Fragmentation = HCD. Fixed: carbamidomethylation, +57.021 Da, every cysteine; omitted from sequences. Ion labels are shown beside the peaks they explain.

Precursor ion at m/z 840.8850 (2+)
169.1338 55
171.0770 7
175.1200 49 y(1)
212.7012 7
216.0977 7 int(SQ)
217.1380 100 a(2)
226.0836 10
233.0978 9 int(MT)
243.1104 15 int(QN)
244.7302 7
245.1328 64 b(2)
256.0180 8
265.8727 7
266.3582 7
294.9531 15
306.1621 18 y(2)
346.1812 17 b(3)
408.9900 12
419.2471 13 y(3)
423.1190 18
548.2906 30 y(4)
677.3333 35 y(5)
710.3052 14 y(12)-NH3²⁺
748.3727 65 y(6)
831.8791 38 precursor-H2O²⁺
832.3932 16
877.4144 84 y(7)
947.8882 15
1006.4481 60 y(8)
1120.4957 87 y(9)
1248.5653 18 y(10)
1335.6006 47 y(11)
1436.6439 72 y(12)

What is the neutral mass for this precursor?
From (m/z − 1.00728) × 2 we get 1679.755 Da.

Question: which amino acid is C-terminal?
R = arginine.

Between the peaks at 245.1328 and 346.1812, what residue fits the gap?
Gap of 101.0484 observed, consistent with residue mass 101.0477 for threonine (T).

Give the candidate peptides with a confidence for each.
IMTSQNEEAEELMR
Match confidence: 0.99